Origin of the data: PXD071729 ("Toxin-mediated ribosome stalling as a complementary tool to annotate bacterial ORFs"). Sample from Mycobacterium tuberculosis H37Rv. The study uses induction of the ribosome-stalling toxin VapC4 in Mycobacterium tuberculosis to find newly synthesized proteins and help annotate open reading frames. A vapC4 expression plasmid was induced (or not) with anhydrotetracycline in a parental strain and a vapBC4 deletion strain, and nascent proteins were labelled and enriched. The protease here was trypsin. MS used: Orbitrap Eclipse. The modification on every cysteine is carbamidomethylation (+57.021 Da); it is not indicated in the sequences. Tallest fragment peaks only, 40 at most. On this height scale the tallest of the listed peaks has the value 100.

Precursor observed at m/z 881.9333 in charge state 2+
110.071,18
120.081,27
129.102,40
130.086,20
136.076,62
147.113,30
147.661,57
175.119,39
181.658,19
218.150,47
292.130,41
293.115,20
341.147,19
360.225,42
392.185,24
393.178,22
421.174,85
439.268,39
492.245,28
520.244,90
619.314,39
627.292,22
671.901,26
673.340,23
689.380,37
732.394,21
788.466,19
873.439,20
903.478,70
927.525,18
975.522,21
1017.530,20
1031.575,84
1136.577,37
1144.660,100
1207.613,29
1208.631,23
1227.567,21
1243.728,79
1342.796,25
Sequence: AAFEHAGLDWQQYVK, weak
Measured neutral mass: 1761.852 Da
Explained peaks: 110.071: imm H; 120.081: imm F; 129.102: y1-18; 130.086: y1-17; 136.076: imm Y; 147.113: y1; 627.292: b6; 1136.577: y9; 1207.613: y10
Likely co-fragmented peptide: AGYEVVLKDVSLEAAAK (2+, m/z 881.98): 218.150: y2; 292.130: b3; 360.225: y4; 421.174: b4; 520.244: b5; 689.380: y7; 732.394: b7; 903.478: y9; 1031.575: y10; 1144.660: y11; 1243.728: y12; 1342.796: y13